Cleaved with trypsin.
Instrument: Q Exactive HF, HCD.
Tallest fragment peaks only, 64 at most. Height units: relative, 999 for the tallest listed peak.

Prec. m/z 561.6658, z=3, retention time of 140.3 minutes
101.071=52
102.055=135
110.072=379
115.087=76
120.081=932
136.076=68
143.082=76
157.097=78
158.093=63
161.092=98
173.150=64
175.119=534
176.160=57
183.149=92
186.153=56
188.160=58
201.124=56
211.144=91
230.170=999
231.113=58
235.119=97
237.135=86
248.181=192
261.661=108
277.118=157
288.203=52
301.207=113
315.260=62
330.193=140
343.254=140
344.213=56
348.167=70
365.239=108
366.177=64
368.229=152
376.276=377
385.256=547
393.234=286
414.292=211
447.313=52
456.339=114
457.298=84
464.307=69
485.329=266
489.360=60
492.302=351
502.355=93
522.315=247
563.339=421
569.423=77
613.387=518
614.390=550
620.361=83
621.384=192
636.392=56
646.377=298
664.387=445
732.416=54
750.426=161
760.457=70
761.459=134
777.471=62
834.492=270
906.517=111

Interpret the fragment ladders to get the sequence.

Precursor neutral mass is 1681.976 Da (m/z 561.6658, charge state 3+).

y ladder, starting at 19.018 for water plus a proton, read from the C-terminus:
y1 175.119: +156.101 = R
y2 288.203: +113.084 = L/I
y3 385.256: +97.053 = P
y4 522.315: +137.059 = H
y5 621.384: +99.069 = V
y6 750.426: +129.042 = E
y ion 906.517: +156.091 = tentatively R, or G + V, order unknown
Gap between the last y ion and the whole peptide (MH+): 776.47 = a gap, not read here

b series, reading in from the N-terminus, initial value a proton (1.007):
b1 393.234: +392.227 = Y with the terminal +229.16
b2 492.302: +99.068 = V
b3 563.339: +71.037 = A
b4 664.387: +101.048 = T
b5 777.471: +113.084 = L/I
b6 834.492: +57.021 = G

Across the two ladders, b 834.492 to the complement of y 750.426: 99.07 = V

The peptide comes out as [+229.1629]-YVATLGVEVHPLR, calculated mass 1681.972 Da. The masses do not tell L from I, so that choice is not read from the ladders.

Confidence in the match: 99%
Identified fragments:
* 102.055 = E immonium
* 110.072 = H immonium
* 136.076 = Y immonium
* 157.097 = internal GV
* 158.093 = y1-NH3
* 175.119 = y1
* 183.149 = internal PL-CO
* 211.144 = internal PL
* 230.170 = intact tag
* 235.119 = internal HP
* 237.135 = internal VH
* 261.661 = y4^2+
* 288.203 = y2
* 348.167 = internal EVH-H2O
* 365.239 = a1
* 366.177 = internal EVH
* 368.229 = y3-NH3
* 385.256 = y3
* 393.234 = b1
* 464.307 = a2
* 492.302 = b2
* 522.315 = y4
* 563.339 = b3
* 621.384 = y5
* 636.392 = a4
* 646.377 = b4-H2O
* 664.387 = b4
* 732.416 = y6-H2O
* 750.426 = y6
* 777.471 = b5
* 834.492 = b6
* 906.517 = y8